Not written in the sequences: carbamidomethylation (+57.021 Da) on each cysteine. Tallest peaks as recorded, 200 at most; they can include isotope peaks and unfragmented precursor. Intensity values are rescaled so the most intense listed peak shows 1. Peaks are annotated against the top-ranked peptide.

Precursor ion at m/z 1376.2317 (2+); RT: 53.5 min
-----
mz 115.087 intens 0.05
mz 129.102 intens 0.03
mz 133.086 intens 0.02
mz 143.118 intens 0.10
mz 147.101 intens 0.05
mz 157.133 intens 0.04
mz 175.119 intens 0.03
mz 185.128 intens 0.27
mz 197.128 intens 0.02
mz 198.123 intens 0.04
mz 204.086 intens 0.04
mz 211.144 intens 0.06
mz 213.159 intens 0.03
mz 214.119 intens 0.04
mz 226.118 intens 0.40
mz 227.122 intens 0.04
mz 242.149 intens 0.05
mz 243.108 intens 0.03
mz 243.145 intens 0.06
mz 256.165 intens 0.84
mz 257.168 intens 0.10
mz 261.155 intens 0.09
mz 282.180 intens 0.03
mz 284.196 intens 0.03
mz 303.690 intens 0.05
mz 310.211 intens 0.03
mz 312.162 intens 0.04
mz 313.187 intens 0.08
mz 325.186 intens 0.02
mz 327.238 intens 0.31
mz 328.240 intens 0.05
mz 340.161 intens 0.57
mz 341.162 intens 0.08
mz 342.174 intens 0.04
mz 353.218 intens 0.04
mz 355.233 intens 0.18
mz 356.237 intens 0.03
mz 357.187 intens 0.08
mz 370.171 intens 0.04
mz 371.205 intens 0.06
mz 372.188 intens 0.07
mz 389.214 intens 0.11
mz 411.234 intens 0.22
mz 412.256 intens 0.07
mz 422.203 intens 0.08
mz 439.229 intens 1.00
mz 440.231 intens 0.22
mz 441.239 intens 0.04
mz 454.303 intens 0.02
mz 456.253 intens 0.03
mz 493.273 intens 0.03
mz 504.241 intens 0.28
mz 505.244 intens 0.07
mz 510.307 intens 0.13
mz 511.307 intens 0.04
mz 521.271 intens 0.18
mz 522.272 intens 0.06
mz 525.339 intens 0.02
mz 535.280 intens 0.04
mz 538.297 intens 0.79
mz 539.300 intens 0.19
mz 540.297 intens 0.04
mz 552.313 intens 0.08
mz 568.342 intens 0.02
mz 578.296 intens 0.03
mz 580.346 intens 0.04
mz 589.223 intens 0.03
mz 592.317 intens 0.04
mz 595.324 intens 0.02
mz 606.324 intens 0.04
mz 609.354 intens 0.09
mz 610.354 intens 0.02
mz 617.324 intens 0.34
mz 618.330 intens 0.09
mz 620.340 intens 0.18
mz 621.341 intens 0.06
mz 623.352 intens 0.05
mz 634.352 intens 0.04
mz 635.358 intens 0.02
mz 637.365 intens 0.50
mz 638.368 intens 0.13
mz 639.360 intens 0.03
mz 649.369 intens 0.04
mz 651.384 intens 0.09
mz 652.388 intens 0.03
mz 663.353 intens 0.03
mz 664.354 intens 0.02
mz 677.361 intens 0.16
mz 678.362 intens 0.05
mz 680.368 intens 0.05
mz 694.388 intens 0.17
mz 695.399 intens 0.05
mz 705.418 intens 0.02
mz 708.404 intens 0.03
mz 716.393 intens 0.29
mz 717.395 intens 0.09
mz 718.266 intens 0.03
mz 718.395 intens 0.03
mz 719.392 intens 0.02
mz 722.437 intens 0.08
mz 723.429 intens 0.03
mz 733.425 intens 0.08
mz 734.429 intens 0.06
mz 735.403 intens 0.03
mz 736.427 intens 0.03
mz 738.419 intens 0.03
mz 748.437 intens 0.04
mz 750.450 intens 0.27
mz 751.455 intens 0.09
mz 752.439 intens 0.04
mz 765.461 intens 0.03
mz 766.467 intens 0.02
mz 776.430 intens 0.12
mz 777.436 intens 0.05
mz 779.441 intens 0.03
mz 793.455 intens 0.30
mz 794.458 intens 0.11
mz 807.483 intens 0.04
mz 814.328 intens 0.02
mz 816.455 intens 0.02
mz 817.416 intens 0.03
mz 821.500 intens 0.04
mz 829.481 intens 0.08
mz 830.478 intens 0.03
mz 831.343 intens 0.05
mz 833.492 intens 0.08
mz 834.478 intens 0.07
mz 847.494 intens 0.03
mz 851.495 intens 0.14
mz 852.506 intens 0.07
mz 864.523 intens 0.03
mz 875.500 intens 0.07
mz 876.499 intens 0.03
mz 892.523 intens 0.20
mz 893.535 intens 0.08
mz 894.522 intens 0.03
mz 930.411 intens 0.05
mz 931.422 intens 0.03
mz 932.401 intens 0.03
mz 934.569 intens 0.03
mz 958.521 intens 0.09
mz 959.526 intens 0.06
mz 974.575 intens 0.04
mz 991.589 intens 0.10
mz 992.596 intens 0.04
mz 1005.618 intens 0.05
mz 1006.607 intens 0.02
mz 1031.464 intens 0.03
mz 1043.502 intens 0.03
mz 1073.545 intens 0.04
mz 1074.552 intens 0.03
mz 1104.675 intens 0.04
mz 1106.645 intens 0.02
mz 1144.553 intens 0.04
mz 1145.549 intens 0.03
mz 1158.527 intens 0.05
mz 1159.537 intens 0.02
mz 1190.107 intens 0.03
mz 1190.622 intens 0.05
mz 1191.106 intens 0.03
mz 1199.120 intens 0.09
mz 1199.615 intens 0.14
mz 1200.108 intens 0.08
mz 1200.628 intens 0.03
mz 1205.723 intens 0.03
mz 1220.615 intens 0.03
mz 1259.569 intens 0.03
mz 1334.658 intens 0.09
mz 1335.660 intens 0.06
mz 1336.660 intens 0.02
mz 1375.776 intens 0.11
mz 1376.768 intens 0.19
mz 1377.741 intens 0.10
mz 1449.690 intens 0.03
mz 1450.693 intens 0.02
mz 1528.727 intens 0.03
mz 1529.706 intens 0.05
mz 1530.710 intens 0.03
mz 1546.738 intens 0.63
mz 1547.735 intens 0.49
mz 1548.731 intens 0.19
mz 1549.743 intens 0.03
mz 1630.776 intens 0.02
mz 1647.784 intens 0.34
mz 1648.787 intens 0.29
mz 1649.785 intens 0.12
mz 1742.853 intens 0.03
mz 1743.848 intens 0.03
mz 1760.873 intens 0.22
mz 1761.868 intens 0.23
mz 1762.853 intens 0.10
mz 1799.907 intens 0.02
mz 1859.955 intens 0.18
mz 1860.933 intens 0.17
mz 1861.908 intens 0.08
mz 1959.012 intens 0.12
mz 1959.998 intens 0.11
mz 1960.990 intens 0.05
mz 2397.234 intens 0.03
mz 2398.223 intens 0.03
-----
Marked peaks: y1-H2O at 129.102, a2 at 157.133, b2 at 185.128, internal VP at 197.128, internal PQ-CO at 198.123, internal VL at 213.159, internal NV at 214.119, internal PQ at 226.118, internal PQ isotope at 227.122, internal AAV at 242.149, internal QN at 243.108, y2-H2O at 243.145, b3 at 256.165, b3 isotope at 257.168, y2 at 261.155, internal NVV at 313.187, internal VPQ at 325.186, a4 at 327.238, a4 isotope at 328.240, internal PQN at 340.161, internal PQN isotope at 341.162, internal QNV at 342.174, b4 at 355.233, b4 isotope at 356.237, y3-H2O at 371.205, y3-NH3 at 372.188, y3 at 389.214, internal NVVV at 412.256, internal VPQN at 439.229, internal VPQN isotope at 440.231, internal VPQN 2nd isotope at 441.239, y4 at 504.241, y4 isotope at 505.244, internal PQNVV at 538.297, internal PQNVV isotope at 539.300, b6 at 580.346, internal PDNFD at 589.223, y5 at 617.324, y5 isotope at 618.330, internal PQNVVV at 637.365, internal PQNVVV isotope at 638.368, b7-NH3 at 677.361, b7-NH3 isotope at 678.362, b7 at 694.388, y6 at 716.393, y6 isotope at 717.395, internal PDNFDE at 718.266, y6 2nd isotope at 718.395, y6 3rd isotope at 719.392, a8 at 765.461, a8 isotope at 766.467, b8-NH3 at 776.430, b8-NH3 isotope at 777.436, b8 at 793.455, b8 isotope at 794.458, y7 at 829.481, y7 isotope at 830.478, a9 at 864.523, b9-NH3 at 875.500, b9-NH3 isotope at 876.499, b9 at 892.523, y8 at 958.521, y8 isotope at 959.526, b10-NH3 at 974.575, b10 at 991.589, b10 isotope at 992.596, y9 at 1073.545, y9 isotope at 1074.552, b11 at 1104.675, y21-H2O++ at 1190.107, y21++ at 1199.120, y21++ isotope at 1199.615, y21++ 2nd isotope at 1200.108, b12 at 1205.723, y10 at 1220.615, y11 at 1334.658, y11 isotope at 1335.660, y11 2nd isotope at 1336.660, y12 at 1449.690, y12 isotope at 1450.693, y13-H2O at 1528.727, y13-NH3 at 1529.706, y13-NH3 isotope at 1530.710, y13 at 1546.738, y13 isotope at 1547.735, y13 2nd isotope at 1548.731, y13 3rd isotope at 1549.743, y14 at 1647.784, y14 isotope at 1648.787, y14 2nd isotope at 1649.785, y15-H2O at 1742.853, y15-H2O isotope at 1743.848, y15 at 1760.873, y15 isotope at 1761.868, y16 at 1859.955, y17 at 1959.012, y21 at 2397.234, y21 isotope at 2398.223
Hits:
1. LAAVPQNVVVLTPDNFDEIVLDQNK, probability 0.99
Precursor error: -0.1 ppm; Bond coverage: 21 of 24; Neutral mass: 2750.449 Da; Residues whose order the peaks leave open: L1-A2, P5-Q6, N24-K25

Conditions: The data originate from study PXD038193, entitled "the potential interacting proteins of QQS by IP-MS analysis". Species: Arabidopsis thaliana. The sample: material: anthers; time: flower stage 12-15; genotype: QQS overexpression (35S:QQS-Flag); extract: anti-FLAG immunoprecipitation. Enzymatic digestion was performed using trypsin. Instrument: LTQ, HCD.